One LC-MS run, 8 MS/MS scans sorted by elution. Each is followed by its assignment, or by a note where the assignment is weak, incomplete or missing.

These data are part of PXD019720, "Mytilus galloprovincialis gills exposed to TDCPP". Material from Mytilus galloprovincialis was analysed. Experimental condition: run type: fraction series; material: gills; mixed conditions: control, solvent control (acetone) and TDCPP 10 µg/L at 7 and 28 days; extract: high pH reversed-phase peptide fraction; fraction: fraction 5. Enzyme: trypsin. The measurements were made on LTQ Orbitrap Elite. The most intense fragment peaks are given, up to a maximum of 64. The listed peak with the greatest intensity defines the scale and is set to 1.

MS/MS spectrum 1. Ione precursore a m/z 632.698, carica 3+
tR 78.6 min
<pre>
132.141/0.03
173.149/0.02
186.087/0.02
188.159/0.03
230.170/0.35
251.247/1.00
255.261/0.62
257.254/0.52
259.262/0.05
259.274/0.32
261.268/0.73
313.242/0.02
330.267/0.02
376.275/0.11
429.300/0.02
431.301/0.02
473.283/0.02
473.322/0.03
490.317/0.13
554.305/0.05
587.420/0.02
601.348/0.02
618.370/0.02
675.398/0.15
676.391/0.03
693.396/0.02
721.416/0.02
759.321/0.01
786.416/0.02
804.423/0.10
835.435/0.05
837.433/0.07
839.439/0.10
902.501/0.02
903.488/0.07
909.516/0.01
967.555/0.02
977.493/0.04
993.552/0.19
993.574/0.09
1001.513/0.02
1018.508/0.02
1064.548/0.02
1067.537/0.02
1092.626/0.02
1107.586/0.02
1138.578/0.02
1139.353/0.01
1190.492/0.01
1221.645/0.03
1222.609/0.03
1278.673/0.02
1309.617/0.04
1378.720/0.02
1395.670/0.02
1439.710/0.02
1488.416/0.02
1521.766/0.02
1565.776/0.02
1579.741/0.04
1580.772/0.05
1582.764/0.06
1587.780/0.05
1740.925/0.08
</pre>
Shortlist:
* [TMT6plex]-K[TMT6plex]SGFDVEGQNK[TMT6plex] (fairly confident, 90%)
Mods: a TMT 6/10/11-plex tag on the N-terminus, a TMT 6/10/11-plex tag on K1 and a TMT 6/10/11-plex tag on K11
Share of listed intensity explained: 20%
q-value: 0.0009
Protein match: Kinesin-like protein 6 (MGAL_10B076304, A0A8B6FW02)
Position in protein: 561-571
Protein's organism: Mytilus galloprovincialis
Fragment matches: 230.170 whole tag; 376.275 y(1); 473.283 y(2)-NH3; 490.317 y(2); 587.420 b(1); 601.348 y(3)-NH3; 618.370 y(3); 675.398 y(4); 786.416 y(5)-H2O; 804.423 y(5); 903.488 y(6); 993.574 b(5); 1001.513 y(7)-NH3; 1092.626 b(6); 1222.609 y(9)

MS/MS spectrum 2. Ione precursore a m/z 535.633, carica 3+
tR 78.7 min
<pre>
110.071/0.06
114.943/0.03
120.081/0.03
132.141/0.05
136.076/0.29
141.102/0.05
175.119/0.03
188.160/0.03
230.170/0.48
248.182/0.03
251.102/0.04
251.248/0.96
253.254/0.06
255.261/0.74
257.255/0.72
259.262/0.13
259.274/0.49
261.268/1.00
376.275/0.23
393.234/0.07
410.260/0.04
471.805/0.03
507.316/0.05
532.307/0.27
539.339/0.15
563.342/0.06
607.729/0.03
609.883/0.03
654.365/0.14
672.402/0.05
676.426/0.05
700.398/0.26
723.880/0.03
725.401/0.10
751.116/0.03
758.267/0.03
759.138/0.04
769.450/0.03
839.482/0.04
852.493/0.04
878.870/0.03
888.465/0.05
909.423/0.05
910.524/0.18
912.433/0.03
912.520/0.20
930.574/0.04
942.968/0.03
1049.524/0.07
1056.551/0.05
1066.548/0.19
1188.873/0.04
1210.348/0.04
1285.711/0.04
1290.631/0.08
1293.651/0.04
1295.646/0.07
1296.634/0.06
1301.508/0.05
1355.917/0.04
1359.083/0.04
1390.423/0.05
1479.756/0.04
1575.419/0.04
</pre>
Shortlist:
* [TMT6plex]-YRPAYADYK[TMT6plex] (confident, 99%)
Mods: a TMT 6/10/11-plex tag on the N-terminus and a TMT 6/10/11-plex tag on K9
Share of listed intensity explained: 27%
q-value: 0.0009
Protein match: Sperm-associated antigen 1 (MGAL_10B075671, A0A8B6DFC3)
Position in protein: 636-644
Protein's organism: Mytilus galloprovincialis
Fragment matches: 136.076 imm. Y; 230.170 whole tag; 376.275 y(1); 393.234 b(1); 532.307 b(2)-NH3; 539.339 y(2); 654.365 y(3); 700.398 b(4)-NH3; 725.401 y(4); 888.465 y(5); 1049.524 b(7)-NH3; 1056.551 y(7); 1066.548 b(7)

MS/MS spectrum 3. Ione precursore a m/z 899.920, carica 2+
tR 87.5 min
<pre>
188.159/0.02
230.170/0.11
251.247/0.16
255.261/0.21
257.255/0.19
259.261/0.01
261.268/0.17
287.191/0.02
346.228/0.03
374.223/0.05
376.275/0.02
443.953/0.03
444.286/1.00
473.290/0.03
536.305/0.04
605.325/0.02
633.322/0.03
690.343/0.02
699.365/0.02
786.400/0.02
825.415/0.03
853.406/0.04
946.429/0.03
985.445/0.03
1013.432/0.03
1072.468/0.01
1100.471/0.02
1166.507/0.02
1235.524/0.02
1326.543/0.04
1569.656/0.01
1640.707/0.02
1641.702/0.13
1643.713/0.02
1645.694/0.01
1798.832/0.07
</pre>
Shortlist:
* [TMT6plex]-GSVC[Carbamidomethyl]GYC[Carbamidomethyl]SYC[Carbamidomethyl]K[TMT6plex] (confident, 99%)
Mods: a TMT 6/10/11-plex tag on the N-terminus, carbamidomethylation on C4, carbamidomethylation on C7, carbamidomethylation on C10 and a TMT 6/10/11-plex tag on K11
Share of listed intensity explained: 27%
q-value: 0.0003
Protein match: Sarcoplasmic reticulum histidine-rich calcium-binding protein (MGAL_10B062882, A0A8B6BNY1)
Position in protein: 40-50
Protein's organism: Mytilus galloprovincialis
Fragment matches: 230.170 whole tag; 287.191 b(1); 346.228 a(2); 374.223 b(2); 376.275 y(1); 473.290 b(3); 536.305 y(2); 605.325 a(4); 633.322 b(4); 690.343 b(5); 699.365 y(3); 786.400 y(4); 825.415 a(6); 853.406 b(6); 946.429 y(5); 985.445 a(7); 1013.432 b(7); 1072.468 a(8); 1100.471 b(8); 1166.507 y(7); 1326.543 y(8); 1798.832 prec

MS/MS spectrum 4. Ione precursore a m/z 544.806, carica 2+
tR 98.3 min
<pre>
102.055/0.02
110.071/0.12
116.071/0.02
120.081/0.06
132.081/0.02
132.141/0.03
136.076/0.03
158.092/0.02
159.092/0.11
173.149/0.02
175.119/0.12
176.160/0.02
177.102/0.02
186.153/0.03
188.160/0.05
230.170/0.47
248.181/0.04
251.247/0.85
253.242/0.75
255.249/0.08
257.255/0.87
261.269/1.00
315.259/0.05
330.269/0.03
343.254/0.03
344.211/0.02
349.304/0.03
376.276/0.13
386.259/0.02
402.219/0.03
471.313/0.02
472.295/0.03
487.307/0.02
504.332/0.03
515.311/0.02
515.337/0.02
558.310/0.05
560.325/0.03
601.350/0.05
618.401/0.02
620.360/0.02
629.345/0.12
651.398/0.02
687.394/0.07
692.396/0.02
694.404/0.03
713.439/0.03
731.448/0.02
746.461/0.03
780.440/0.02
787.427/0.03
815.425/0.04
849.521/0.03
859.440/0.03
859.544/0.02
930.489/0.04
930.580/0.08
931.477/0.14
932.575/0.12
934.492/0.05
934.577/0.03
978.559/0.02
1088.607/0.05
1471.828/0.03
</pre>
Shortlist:
* [TMT6plex]-GDVGAWVR (fairly confident, 90%)
Mods: a TMT 6/10/11-plex tag on the N-terminus
Share of listed intensity explained: 18%
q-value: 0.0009
Protein match: Tubulin-specific chaperone D (MGAL_10B022415, A0A8B6GFI1)
Position in protein: 792-799
Protein's organism: Mytilus galloprovincialis
Fragment matches: 158.092 y(1)-NH3; 159.092 imm. W; 175.119 y(1); 230.170 whole tag; 402.219 b(2); 558.310 b(4); 601.350 a(5); 629.345 b(5); 687.394 y(6); 787.427 a(6); 815.425 b(6); 1088.607 prec

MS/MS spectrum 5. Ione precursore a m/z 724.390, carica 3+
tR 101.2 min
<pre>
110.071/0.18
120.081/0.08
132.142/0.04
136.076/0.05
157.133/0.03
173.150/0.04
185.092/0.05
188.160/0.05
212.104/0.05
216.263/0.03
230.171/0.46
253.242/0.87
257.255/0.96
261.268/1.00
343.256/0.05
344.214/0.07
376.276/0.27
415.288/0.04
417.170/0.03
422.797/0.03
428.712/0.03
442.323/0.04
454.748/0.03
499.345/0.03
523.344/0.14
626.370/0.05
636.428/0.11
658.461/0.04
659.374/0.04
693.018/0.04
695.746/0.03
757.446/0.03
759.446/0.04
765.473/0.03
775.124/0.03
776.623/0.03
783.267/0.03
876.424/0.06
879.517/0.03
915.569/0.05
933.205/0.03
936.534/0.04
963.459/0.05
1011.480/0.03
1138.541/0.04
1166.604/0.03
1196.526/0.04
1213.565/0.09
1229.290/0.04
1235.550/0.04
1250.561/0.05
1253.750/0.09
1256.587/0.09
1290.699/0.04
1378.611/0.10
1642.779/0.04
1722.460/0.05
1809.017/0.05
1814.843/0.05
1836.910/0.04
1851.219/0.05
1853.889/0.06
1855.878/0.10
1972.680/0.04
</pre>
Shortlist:
* [TMT6plex]-NVK[TMT6plex]DC[Carbamidomethyl]C[Carbamidomethyl]GNELFK[TMT6plex] (fairly confident, 90%)
Mods: a TMT 6/10/11-plex tag on the N-terminus, a TMT 6/10/11-plex tag on K3, carbamidomethylation on C5, carbamidomethylation on C6 and a TMT 6/10/11-plex tag on K12
Share of listed intensity explained: 21%
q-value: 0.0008
Protein match: CD164 antigen (MGAL_10B018942, A0A8B6H0I2)
Position in protein: 99-110
Protein's organism: Mytilus galloprovincialis
Fragment matches: 120.081 imm. F; 230.171 whole tag; 344.214 b(1); 376.276 y(1); 415.288 a(2); 523.344 y(2); 636.428 y(3); 765.473 y(4); 879.517 y(5); 915.569 b(4); 936.534 y(6); 1256.587 y(8)

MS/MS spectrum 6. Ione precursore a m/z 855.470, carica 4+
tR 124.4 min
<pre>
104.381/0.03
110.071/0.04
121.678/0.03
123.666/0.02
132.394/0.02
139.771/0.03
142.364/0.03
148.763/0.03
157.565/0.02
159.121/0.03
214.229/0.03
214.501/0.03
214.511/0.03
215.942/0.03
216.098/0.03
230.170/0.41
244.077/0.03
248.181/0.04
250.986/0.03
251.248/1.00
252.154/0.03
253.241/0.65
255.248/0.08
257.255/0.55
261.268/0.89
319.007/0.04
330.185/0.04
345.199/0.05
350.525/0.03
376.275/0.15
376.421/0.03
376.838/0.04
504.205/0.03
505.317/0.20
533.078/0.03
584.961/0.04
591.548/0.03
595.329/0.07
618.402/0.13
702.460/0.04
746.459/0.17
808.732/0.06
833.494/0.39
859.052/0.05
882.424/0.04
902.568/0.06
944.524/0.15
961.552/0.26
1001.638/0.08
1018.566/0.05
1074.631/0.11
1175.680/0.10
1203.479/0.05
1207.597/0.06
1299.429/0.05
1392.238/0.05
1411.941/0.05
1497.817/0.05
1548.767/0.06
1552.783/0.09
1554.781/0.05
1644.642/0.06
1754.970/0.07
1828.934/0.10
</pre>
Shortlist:
* [TMT6plex]-DK[TMT6plex]LSVC[Carbamidomethyl]SDTSGDK[TMT6plex]YTIQSQLEK[TMT6plex] (confident, 99%)
Mods: a TMT 6/10/11-plex tag on the N-terminus, a TMT 6/10/11-plex tag on K2, carbamidomethylation on C6, a TMT 6/10/11-plex tag on K13 and a TMT 6/10/11-plex tag on K22
Share of listed intensity explained: 32%
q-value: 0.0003
Protein match: Nesprin-1 (MGAL_10B088968, A0A8B6F2T3)
Position in protein: 2194-2215
Protein's organism: Mytilus galloprovincialis
Fragment matches: 230.170 whole tag; 345.199 b(1); 376.275 y(1); 505.317 y(2); 618.402 y(3); 702.460 b(2); 746.459 y(4); 833.494 y(5); 902.568 b(4); 944.524 y(6)-NH3; 961.552 y(6); 1001.638 b(5); 1074.631 y(7); 1175.680 y(8); 1392.238 b(19)-H2O++

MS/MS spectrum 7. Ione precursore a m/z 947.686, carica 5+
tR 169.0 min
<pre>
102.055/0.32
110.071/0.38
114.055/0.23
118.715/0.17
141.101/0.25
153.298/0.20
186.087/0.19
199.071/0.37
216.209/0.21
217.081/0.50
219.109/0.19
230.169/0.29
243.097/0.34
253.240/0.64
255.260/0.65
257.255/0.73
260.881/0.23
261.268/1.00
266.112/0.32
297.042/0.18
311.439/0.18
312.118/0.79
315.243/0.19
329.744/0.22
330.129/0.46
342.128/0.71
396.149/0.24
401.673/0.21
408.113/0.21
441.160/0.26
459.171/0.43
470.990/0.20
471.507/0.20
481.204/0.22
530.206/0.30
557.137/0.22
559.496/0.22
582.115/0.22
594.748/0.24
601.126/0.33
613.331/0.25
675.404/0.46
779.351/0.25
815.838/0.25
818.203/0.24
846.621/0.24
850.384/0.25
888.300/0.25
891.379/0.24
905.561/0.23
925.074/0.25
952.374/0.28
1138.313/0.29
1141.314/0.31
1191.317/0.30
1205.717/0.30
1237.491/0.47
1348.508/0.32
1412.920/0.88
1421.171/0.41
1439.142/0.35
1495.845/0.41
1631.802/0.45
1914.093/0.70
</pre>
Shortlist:
* [Acetyl]-AESEANPAPEDVHEEDTNAPGYK[TMT6plex]PPEFEPLENILK[TMT6plex]K[TMT6plex] (tentative, 60%)
Fragment matches: 102.055 imm. E; 110.071 imm. H; 114.055 b(1); 230.169 whole tag; 243.097 b(2); 312.118 b(3)-H2O; 330.129 b(3); 342.128 internal PED; 396.149 internal HEE; 441.160 b(4)-H2O; 459.171 b(4); 481.204 internal EDVH; 530.206 b(5); 675.404 internal PGYK[TMT6plex]; 846.621 y(3); 891.379 b(9)-H2O; 925.074 y(35)^5; 1412.920 y(8)

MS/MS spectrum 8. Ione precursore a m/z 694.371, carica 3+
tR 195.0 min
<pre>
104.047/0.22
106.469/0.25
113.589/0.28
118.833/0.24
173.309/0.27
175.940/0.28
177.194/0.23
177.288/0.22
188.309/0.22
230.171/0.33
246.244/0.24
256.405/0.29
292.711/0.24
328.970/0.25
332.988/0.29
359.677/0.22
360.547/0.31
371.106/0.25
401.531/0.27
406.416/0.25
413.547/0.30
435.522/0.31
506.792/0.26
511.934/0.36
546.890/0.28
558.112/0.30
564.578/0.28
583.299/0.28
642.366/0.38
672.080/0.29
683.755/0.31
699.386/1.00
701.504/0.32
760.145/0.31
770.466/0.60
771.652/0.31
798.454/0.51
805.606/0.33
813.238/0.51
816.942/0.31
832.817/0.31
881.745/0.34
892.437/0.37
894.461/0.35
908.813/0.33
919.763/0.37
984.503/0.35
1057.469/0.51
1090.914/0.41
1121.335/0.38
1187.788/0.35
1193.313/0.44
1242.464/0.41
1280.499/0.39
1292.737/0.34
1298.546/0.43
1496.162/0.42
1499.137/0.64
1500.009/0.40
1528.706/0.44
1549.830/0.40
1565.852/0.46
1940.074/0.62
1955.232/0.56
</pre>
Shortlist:
* [TMT6plex]-SDPIGVLFEMDSANK[TMT6plex] (fairly confident, 90%)
Mods: a TMT 6/10/11-plex tag on the N-terminus and a TMT 6/10/11-plex tag on K15
Share of listed intensity explained: 15%
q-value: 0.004
Protein match: C2 domain-containing protein (MGAL_10B045130, A0A8B6EBS6)
Position in protein: 36-50
Protein's organism: Mytilus galloprovincialis
Fragment matches: 230.171 whole tag; 642.366 b(4); 699.386 b(5); 770.466 a(6); 798.454 b(6); 816.942 y(13)-NH3++; 894.461 y(6)